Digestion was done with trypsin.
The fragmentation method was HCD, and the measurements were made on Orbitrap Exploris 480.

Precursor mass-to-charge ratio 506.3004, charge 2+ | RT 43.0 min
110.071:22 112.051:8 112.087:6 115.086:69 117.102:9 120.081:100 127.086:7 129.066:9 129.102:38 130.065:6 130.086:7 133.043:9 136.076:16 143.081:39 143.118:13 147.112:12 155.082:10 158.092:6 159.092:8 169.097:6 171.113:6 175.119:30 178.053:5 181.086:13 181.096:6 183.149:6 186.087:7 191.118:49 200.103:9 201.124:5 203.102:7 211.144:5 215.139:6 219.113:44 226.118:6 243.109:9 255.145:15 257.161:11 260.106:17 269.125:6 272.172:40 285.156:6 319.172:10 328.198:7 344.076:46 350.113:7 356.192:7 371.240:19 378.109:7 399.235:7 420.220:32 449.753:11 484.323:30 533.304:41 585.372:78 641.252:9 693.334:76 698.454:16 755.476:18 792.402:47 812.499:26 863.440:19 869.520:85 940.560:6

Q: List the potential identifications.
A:
  AAGGGLTLVPR - 99%

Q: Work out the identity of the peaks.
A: y(9) (869.520); y(5) (585.372); a(2) (115.086); y(2) (272.172); b(2) (143.081); y(1) (175.119); y(4) (484.323); y(8) (812.499); y(3) (371.240); y(7) (755.476); y(6) (698.454); y(2)-17 (255.145); int(AGGG) (243.109); b(3) (200.103); int(AGG) (186.087); int(GGGL) (285.156); imm(R-17) (112.087); y(10) (940.560); y(1)-17 (158.092)

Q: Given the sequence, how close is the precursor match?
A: A theoretical m/z of 506.3009 puts the error at -1.0 ppm.